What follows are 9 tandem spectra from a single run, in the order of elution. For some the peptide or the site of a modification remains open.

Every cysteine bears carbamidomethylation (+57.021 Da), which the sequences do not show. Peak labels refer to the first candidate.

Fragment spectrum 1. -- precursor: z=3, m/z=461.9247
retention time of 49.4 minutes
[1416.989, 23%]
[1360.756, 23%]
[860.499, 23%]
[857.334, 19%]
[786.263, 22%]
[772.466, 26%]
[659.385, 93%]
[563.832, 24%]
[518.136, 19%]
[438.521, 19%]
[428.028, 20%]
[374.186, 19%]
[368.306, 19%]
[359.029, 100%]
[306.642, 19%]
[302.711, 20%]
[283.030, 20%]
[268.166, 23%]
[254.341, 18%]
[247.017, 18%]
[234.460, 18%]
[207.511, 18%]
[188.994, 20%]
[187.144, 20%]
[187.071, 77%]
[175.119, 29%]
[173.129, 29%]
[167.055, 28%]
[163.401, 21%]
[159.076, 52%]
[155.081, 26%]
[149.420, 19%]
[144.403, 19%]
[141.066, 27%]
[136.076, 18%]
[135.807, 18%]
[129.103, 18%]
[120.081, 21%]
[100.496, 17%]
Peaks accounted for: 175.119: y1, 659.385: y6, 772.466: y7, 563.832: y11(2+), 187.071: b2, 159.076: a2, 268.166: int PGL
Peptide matches:
1) GEAPGLSIGEVAKR [0.90]
PTMs: none

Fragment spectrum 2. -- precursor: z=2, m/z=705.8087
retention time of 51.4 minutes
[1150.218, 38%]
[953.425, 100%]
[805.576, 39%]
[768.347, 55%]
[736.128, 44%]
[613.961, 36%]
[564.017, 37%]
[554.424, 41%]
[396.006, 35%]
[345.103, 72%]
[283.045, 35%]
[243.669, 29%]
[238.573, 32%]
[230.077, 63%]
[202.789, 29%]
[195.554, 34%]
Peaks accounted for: 768.347: y6, 953.425: y8, 230.077: b2, 345.103: b3
Peptide matches:
1) NDDLNAEDVYSR [0.90]
PTMs: none

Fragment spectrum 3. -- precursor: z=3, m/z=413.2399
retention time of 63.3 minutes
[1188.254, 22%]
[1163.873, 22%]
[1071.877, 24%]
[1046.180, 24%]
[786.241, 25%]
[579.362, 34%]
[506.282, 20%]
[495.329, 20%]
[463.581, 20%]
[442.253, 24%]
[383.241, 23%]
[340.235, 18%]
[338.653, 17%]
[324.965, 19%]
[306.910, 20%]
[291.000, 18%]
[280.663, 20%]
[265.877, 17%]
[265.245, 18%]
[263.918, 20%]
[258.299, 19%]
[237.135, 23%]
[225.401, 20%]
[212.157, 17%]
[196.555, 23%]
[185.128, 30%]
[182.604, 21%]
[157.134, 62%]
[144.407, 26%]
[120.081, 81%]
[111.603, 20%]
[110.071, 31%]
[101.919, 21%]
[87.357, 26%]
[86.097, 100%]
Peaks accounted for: 383.241: y3, 579.362: y5, 185.128: b2, 157.134: a2, 86.097: imm L/I, 110.071: imm H, 120.081: imm F
Peptide matches:
1) ALVGGFNPVHVK [0.90]
PTMs: none

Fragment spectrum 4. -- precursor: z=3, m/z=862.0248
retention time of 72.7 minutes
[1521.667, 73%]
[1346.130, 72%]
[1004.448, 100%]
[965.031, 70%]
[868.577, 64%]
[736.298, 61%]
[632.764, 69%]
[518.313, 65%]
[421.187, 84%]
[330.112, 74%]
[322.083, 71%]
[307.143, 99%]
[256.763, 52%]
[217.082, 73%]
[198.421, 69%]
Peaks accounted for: 307.143: y2, 421.187: y3, 1004.448: y10, 217.082: b2, 330.112: b3-H2O
Peptide matches:
1) DTMVCAGGDGVVSGCNGDSGGPLNCK [0.60]

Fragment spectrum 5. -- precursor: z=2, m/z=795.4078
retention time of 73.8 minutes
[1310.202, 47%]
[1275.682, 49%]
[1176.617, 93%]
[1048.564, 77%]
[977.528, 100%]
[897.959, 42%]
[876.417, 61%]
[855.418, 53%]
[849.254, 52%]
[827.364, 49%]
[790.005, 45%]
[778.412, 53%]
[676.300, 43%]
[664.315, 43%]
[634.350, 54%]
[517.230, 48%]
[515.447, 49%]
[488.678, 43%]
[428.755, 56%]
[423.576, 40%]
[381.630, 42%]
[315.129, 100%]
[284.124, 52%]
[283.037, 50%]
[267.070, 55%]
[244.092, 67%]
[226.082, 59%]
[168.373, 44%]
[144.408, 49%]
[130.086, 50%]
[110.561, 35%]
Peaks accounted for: 634.350: y6, 977.528: y9, 1048.564: y10, 1176.617: y11, 1275.682: y12, 244.092: b2, 315.129: b3, 226.082: b2-H2O
Peptide matches:
1) ENAVQATELTSLGTR [0.90]
PTMs: none

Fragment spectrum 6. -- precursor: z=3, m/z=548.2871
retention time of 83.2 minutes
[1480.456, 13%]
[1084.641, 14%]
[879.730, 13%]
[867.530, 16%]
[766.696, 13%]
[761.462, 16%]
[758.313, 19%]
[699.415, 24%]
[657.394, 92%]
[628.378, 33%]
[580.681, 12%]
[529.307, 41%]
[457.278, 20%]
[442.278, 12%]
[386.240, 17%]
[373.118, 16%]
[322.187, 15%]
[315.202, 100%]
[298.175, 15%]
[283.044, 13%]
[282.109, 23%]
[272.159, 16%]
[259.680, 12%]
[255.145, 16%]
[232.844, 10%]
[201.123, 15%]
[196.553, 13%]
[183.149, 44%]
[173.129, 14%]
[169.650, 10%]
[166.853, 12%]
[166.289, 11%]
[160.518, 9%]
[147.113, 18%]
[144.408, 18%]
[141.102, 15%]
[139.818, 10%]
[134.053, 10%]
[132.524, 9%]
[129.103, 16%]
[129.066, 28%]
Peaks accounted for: 147.113: y1, 315.202: y3, 386.240: y4, 457.278: y5, 657.394: y7, 867.530: y9, 129.103: y1-H2O, 201.123: y2-NH3, 298.175: y3-NH3, 373.118: b3-H2O, 758.313: b7-H2O, 272.159: int TLG
Peptide matches:
1) ECTLGTNPISLAAPAK [0.90]
PTMs: only the fixed ones
Likely interfering peptide: ALHILVNNAAVSGLPR, charge 3, m/z 548.99; its peaks: 322.187: b3, 442.278: y4, 529.307: y5, 628.378: y6, 699.415: y7, 761.462: b7

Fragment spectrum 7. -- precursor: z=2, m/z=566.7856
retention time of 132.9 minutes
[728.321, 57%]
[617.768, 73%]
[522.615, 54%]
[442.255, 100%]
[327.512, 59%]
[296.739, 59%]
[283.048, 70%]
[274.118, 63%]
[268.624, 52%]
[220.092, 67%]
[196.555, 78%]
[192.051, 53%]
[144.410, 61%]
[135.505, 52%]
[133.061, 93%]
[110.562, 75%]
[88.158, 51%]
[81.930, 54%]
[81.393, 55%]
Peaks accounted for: 133.061: y1, 220.092: y2, 274.118: b2
Peptide matches:
1) SWIDQIVASN [0.90]
PTMs: none

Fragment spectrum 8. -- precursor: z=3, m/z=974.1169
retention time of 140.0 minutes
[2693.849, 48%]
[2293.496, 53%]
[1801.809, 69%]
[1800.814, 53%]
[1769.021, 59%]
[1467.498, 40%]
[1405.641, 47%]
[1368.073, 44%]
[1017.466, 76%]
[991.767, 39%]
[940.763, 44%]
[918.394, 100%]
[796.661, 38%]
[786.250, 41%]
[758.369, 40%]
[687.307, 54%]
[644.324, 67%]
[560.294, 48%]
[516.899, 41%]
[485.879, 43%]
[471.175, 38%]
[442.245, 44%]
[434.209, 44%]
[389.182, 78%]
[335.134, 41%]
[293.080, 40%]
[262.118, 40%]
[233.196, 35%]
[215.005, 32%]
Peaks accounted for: 644.324: y6, 758.369: y7, 918.394: y8, 1017.466: y9, 1405.641: y12, 262.118: b2, 389.182: int PYQ
Peptide matches:
1) NFPAFFSPQSGFTSPYQVCNPEEAAK [0.60]

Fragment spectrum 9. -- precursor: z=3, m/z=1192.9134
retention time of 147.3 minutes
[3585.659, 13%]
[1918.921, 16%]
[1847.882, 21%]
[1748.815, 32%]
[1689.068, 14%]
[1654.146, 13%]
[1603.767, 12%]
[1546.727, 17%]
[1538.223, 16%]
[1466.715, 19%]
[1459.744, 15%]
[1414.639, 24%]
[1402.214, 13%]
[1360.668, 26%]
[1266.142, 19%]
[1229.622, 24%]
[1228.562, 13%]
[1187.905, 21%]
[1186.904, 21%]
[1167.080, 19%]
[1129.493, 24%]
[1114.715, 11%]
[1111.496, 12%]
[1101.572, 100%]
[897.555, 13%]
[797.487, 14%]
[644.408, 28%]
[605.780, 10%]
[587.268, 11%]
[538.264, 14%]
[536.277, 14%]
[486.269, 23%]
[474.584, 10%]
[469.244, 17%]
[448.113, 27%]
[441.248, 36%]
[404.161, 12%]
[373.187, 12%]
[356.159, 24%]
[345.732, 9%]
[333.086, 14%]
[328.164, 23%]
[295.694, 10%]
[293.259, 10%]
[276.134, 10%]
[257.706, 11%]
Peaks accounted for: 644.408: y5, 1101.572: y10, 1229.622: y11, 1360.668: y12, 1459.744: y13, 1748.815: y15, 1847.882: y16, 1918.921: y17, 1266.142: y23(2+), 373.187: b3, 486.269: b4, 356.159: b3-NH3, 469.244: b4-NH3, 1129.493: b10-H2O, 1228.562: b11-H2O, 1414.639: b13-H2O, 1186.904: precursor-H2O(3+), 333.086: int CGD, 448.113: int CGDD
Peptide matches:
1) QPFLCGDDITVADLLAVCEVMQPMGGDRDILK [0.90]
PTMs: only the fixed ones

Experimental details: Sample from Sparus aurata. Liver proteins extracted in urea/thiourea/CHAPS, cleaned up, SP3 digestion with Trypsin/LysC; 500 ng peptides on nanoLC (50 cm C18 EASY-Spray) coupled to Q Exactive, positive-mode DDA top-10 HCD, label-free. For digestion, trypsin was used. Instrument of acquisition: Q Exactive.